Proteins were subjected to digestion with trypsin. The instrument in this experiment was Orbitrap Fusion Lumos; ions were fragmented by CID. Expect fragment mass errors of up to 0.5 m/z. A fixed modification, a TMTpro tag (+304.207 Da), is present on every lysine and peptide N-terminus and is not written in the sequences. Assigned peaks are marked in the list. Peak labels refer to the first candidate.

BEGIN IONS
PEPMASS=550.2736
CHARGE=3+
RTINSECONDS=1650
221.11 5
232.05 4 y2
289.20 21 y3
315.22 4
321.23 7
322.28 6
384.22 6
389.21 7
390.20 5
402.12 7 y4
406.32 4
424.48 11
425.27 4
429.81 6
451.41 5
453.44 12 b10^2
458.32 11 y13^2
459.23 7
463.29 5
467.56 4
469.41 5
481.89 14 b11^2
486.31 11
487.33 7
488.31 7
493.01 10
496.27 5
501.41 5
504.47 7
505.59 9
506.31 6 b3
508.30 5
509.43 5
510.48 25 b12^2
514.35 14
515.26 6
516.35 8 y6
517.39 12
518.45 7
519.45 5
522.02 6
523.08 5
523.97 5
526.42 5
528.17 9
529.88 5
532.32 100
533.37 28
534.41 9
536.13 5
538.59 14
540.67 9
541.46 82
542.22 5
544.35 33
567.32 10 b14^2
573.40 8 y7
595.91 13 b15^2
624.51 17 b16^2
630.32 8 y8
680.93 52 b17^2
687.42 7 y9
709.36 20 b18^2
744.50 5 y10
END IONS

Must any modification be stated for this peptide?
Modifications to report: none.

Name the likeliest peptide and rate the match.
SGGGGGGGGGGGGGGGLGGR
Estimated probability: 99%
Close rivals: none

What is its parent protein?
Serine/arginine-rich splicing factor x16 (x16, Q9V3V0), residues 86 to 105.